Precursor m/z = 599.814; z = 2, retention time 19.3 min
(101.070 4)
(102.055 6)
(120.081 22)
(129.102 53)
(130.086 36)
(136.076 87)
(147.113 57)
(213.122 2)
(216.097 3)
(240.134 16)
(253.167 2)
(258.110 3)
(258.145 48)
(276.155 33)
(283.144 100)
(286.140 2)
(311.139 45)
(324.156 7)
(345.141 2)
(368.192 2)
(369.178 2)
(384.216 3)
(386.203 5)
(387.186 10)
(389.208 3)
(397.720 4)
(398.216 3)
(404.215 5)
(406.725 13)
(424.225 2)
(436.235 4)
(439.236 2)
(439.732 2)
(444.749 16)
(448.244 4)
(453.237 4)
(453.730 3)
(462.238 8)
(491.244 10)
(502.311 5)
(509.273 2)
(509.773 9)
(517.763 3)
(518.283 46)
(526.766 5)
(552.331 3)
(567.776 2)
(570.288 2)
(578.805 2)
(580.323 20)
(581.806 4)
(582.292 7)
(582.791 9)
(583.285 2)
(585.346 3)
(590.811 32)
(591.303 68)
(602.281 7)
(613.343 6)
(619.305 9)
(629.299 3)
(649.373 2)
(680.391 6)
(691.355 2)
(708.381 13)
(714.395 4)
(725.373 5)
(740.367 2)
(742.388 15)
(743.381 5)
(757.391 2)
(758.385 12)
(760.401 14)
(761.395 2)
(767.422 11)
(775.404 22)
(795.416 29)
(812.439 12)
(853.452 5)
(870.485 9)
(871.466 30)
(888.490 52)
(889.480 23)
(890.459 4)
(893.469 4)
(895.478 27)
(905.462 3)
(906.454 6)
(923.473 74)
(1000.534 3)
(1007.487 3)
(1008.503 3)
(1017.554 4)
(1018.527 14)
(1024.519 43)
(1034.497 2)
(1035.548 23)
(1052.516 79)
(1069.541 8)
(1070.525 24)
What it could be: {"YFLRQSQEK": "very strong"}
Theoretical neutral mass: 1197.6142 Da
Order not fixed by the main ion series: none
Explained peaks: 147.11 = y1, 276.16 = y2, 404.22 = y3, 491.24 = y4, 619.31 = y5, 775.40 = y6, 888.49 = y7, 444.75 = y7^2+, 518.28 = y8^2+, 311.14 = b2, 424.23 = b3, 580.32 = b4, 708.38 = b5, 795.42 = b6, 923.47 = b7, 462.24 = b7^2+, 1052.52 = b8, 526.77 = b8^2+, 129.10 = y1-H2O, 130.09 = y1-NH3, 258.15 = y2-H2O, 386.20 = y3-H2O, 387.19 = y3-NH3, 602.28 = y5-NH3, 757.39 = y6-H2O, 758.39 = y6-NH3, 870.49 = y7-H2O, 871.47 = y7-NH3, 436.24 = y7-NH3^2+, 1017.55 = y8-H2O, 1018.53 = y8-NH3, 509.27 = y8-H2O^2+, 509.77 = y8-NH3^2+, 691.36 = b5-NH3, 389.21 = b6-H2O^2+, 905.46 = b7-H2O, 906.45 = b7-NH3, 453.24 = b7-H2O^2+, 453.73 = b7-NH3^2+, 1034.50 = b8-H2O, 283.14 = a2, 552.33 = a4, 680.39 = a5, 767.42 = a6, 895.48 = a7, 1024.52 = a8, 590.81 = prec-H2O^2+, 591.30 = prec-NH3^2+, 216.10 = int. QS, 258.11 = int. QE, 345.14 = int. SQE, 101.07 = immonium Q, 102.06 = immonium E, 120.08 = immonium F, 136.08 = immonium Y

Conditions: Recorded for this sample: run type: standard. The data were collected using HCD fragmentation. Source: synthetic peptides.